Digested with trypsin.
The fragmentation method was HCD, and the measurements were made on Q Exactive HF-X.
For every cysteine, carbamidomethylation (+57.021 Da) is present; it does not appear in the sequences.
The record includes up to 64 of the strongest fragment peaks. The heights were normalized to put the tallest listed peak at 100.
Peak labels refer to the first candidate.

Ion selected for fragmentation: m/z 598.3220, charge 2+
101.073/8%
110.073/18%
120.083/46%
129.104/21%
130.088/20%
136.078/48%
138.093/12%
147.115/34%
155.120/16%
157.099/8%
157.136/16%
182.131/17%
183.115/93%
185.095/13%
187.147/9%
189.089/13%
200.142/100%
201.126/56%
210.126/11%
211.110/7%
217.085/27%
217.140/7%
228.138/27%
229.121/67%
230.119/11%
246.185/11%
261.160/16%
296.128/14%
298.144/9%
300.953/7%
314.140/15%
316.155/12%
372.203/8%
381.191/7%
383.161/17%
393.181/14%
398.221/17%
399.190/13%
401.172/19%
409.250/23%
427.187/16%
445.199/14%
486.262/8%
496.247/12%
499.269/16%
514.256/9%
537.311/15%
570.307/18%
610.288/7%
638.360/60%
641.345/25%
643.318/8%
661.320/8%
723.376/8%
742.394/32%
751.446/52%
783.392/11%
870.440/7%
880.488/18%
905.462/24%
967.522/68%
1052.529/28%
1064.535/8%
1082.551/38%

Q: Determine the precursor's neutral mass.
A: Neutral mass = 2 × (m/z − 1.00728) = 1194.629 Da.

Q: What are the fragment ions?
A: 147.115: y1+ +K | 246.185: y2+ +V | 409.250: y3+ +Y | 537.311: y4+ +Q | 638.360: y5+ +T | 751.446: y6+ +I | 880.488: y7+ +E | 967.522: y8+ +S | 1082.551: y9+ +D | 229.121: b2+ +LD | 316.155: b3+ +S | 445.199: b4+ +E | 129.104: y1-H2O+ | 130.088: y1-NH3+ | 1064.535: y9-H2O+ | 211.110: b2-H2O+ | 298.144: b3-H2O+ | 427.187: b4-H2O+ | 201.126: a2+ | 189.089: int SE-CO | 217.085: int SE | 230.119: int TQ | 393.181: int TQY | 101.073: immonium Q | 136.078: immonium Y

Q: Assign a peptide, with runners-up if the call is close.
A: LDSEITQYVK - 0.99
Another precursor seems to contribute: QVPSESIFYTAATHNK (3+, m/z 598.31): 228.138: b2+ | 261.160: y2+ | 398.221: y3+ | 499.269: y4+ | 570.307: y5+ | 641.345: y6+ | 742.394: y7+ | 905.462: y8+ | 1052.529: y9+